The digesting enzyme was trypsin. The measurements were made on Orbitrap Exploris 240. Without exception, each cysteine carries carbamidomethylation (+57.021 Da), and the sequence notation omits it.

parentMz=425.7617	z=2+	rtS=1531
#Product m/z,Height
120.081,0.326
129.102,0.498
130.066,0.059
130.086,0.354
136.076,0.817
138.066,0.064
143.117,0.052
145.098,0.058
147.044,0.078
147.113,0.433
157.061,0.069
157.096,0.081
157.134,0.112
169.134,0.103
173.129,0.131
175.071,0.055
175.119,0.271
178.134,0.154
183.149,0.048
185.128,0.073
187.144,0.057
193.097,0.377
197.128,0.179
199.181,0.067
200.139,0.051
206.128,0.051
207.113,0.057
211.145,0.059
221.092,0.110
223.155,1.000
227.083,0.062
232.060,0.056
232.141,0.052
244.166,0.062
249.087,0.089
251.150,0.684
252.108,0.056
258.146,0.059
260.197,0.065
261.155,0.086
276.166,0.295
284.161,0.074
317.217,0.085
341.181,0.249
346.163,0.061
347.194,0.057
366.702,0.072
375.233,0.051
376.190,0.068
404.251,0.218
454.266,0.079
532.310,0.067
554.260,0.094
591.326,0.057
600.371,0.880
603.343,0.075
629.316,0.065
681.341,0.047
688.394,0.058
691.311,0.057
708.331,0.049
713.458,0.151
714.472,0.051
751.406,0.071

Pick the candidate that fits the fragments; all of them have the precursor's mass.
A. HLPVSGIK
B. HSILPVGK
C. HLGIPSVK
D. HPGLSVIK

Candidate A: HLPVSGIK. Matched fragment ions of the b and y series: 8 for A, 2 for B, 4 for C and 4 for D.

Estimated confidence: secure
Explained peaks:
m/z 129.102: y1-H2O
m/z 130.086: y1-NH3
m/z 147.113: y1
m/z 223.155: a2
m/z 251.150: b2
m/z 258.146: internal-SGI
m/z 260.197: y2
m/z 284.161: internal-PVS
m/z 317.217: y3
m/z 341.181: internal-PVSG
m/z 404.251: y4
m/z 454.266: internal-PVSGI
m/z 591.326: b6
m/z 600.371: y6
m/z 713.458: y7